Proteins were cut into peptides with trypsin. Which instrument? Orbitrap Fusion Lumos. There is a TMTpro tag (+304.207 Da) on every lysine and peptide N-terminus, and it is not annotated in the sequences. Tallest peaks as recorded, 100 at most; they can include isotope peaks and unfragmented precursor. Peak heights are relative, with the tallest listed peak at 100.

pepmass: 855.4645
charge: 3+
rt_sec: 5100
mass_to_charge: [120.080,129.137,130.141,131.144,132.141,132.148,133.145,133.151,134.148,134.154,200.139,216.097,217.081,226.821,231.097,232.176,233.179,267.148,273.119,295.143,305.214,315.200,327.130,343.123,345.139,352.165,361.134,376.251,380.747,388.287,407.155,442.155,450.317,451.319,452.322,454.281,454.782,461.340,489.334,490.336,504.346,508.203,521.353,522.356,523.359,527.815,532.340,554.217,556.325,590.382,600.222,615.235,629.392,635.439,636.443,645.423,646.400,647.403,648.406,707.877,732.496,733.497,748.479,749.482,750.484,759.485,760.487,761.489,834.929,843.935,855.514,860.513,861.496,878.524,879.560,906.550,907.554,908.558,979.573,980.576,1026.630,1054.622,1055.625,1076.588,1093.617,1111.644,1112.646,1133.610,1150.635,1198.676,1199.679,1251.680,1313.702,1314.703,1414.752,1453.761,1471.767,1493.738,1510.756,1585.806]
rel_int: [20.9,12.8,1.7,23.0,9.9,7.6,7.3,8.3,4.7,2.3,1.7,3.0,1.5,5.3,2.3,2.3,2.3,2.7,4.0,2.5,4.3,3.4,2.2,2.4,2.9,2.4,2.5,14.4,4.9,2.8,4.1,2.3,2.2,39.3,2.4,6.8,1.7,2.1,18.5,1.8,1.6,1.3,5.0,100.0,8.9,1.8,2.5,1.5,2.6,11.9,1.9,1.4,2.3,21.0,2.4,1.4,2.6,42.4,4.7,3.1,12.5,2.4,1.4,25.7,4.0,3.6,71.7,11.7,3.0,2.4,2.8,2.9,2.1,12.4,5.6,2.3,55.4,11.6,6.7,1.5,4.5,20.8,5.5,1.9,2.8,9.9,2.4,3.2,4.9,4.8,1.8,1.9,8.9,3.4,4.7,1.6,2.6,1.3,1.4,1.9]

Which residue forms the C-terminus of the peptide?
Lysine (K).

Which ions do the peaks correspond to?
y1 (451.32), y2 (522.36), y3 (635.44), y4 (749.48), y5 (878.52), y6 (979.57), y7 (1093.62), y8 (1150.64), y9 (1251.68), y12 (1510.76), b1 (376.25), b2 (489.33), b3 (590.38), b4 (647.40), b5 (760.49), b6 (907.55), b7 (1054.62), b8 (1111.64), b9 (1198.68), b10 (1313.70), b11 (1414.75), b12 (1471.77), b13 (1585.81), y2-H2O (504.35), y5-H2O (860.51), y5-NH3 (861.50), y7-NH3 (1076.59), y8-NH3 (1133.61), y12-NH3 (1493.74), b4-H2O (629.39), a2 (461.34), a5 (732.50), a6 (879.56), a7 (1026.63), int(NT) (216.10), int(DT) (217.08), int(TE) (231.10), int(FF-CO) (267.15), int(TGN) (273.12), int(FF) (295.14), int(NTE-H2O) (327.13), int(NTE) (345.14), int(FFG) (352.17), int(GSDT) (361.13), int(FGSD) (407.16), immonium F (120.08), whole tag (305.21), tag reporter (129.14), tag reporter (130.14), tag reporter (131.14), tag reporter (132.14), tag reporter (132.15), tag reporter (133.15), tag reporter (133.15), tag reporter (134.15), tag reporter (134.15), y1 M+1 (452.32), b2 M+1 (490.34), y2 M+1 (523.36), y3 M+1 (636.44), b4 M+1 (648.41), a5 M+1 (733.50), y4 M+1 (750.48), b5 M+1 (761.49), b6 M+1 (908.56), y6 M+1 (980.58), b7 M+1 (1055.63), b8 M+1 (1112.65), b9 M+1 (1199.68), b10 M+1 (1314.70)

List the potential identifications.
AITGIFFGSDTGNTENIAK - confident, 99%

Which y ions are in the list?
y1, y2, y3, y4, y5, y6, y7, y8, y9 and y12.